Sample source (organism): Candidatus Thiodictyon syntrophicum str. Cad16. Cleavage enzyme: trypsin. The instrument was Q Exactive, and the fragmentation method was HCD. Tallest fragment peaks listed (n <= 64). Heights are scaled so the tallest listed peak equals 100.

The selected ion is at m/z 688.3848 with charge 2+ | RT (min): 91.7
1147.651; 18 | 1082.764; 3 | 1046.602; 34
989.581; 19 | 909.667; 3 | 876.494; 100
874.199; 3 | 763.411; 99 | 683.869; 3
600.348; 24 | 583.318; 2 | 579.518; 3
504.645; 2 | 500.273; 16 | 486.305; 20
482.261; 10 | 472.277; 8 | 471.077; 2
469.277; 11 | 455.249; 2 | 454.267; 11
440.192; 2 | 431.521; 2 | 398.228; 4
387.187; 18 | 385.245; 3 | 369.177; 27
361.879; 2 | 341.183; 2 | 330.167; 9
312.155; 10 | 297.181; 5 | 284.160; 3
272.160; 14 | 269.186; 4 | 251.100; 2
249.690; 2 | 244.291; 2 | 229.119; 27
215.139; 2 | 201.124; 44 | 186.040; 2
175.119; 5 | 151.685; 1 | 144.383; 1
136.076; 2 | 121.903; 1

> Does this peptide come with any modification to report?
Negative.

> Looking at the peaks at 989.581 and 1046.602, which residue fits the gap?
The observed gap, 57.021, agrees with the residue mass of glycine (G), 57.021.

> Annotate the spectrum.
m/z 136.08: imm. Y
m/z 175.12: y1
m/z 201.12: a2
m/z 215.14: int(LT)
m/z 229.12: b2
m/z 272.16: int(LTG)
m/z 312.16: b3-H2O
m/z 330.17: b3
m/z 369.18: b4-H2O
m/z 385.25: int(LTGL)
m/z 387.19: b4
m/z 469.28: y4-NH3
m/z 472.28: a5
m/z 482.26: b5-H2O
m/z 486.31: y4
m/z 500.27: b5
m/z 583.32: y5-NH3
m/z 600.35: y5
m/z 763.41: y6
m/z 876.49: y7
m/z 989.58: y8
m/z 1046.60: y9
m/z 1147.65: y10

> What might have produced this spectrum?
1) DLTGLIYNPLTR (confidence 99%)

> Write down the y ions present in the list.
y1, y4, y5, y6, y7, y8, y9 and y10.

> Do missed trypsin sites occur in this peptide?
None were missed.

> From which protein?
Ubiquinone biosynthesis O-methyltransferase (ubiG, A0A2K8U9Z5), residues 211 to 222.

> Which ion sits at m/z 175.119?
Peak m/z 175.119 -> y1: the last residue (R), charge 1+.